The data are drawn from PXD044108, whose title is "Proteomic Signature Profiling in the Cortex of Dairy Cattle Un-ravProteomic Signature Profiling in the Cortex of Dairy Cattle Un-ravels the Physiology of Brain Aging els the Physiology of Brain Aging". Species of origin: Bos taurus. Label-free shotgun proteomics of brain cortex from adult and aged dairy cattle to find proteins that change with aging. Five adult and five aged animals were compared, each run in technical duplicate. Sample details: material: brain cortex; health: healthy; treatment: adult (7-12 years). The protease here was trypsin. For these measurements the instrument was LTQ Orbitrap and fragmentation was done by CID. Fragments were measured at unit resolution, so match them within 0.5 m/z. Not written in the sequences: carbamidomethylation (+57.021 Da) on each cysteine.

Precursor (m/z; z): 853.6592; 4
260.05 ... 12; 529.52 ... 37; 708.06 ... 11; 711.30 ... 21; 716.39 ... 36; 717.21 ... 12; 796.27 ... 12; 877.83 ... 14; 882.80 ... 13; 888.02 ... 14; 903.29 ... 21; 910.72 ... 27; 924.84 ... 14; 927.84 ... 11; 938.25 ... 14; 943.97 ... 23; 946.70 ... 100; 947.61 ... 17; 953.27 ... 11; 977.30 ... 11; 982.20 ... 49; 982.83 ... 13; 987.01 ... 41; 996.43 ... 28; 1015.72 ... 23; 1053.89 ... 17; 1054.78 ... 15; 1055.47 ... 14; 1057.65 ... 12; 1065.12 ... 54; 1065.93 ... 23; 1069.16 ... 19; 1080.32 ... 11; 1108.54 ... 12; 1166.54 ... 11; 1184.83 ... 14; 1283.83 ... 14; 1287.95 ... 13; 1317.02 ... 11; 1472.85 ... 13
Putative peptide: HACVPVDFEEVHVSSTADEEDIRN[+0.9840]AIMAIR
Match probability: 30%
Neutral mass: 3410.608 Da
Identified fragments:
- 711.30: b12^2
- 716.39: y12^2
- 924.84: b17-H2O^2
- 927.84: y8-H2O
- 938.25: y17-H2O^2
- 946.70: y17^2
- 982.20: b18-H2O^2 or y26^3
- 1055.47: b9 or b19^2
- 1065.12: y19^2
- 1080.32: b29^3
- 1166.54: b10-H2O
- 1184.83: b10
- 1283.83: b11
- 1472.85: y26^2